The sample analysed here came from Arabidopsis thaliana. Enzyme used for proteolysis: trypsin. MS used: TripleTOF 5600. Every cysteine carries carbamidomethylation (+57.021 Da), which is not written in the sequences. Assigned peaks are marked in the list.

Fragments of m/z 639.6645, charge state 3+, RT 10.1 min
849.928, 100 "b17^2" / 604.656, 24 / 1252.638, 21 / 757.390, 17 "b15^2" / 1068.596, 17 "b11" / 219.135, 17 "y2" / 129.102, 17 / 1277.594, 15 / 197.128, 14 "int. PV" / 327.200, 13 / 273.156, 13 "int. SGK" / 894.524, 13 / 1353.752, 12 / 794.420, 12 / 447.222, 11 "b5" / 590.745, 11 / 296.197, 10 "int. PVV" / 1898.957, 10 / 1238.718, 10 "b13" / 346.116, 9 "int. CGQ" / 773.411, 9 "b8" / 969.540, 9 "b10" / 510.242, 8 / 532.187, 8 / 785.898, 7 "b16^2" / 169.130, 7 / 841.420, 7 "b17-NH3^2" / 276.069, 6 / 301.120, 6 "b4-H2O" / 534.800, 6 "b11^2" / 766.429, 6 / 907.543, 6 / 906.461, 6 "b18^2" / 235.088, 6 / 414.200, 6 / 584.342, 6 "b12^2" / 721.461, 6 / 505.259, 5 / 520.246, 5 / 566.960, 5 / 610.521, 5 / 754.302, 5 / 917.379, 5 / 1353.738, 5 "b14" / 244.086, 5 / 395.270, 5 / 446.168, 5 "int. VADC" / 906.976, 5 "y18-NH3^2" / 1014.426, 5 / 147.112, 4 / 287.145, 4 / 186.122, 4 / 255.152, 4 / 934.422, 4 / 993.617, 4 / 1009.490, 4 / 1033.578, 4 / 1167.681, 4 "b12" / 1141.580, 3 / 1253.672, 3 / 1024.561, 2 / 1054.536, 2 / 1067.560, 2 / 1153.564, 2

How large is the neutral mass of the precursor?
Evaluating 3 × (m/z − 1.00728) gives 1915.972 Da.

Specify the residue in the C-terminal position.
S (serine).

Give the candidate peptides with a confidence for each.
SSSGKPTKPVVVADCGQLS
Confidence: 99%

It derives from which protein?
Peptidyl-prolyl cis-trans isomerase CYP18-3 (CYP18-3, P34790), residues 154 to 172.

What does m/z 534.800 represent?
The annotation at m/z 534.800 is b11^2, which stands for the first 11 residues (SSSGKPTKPVV), charge 2+.

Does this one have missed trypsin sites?
It has none.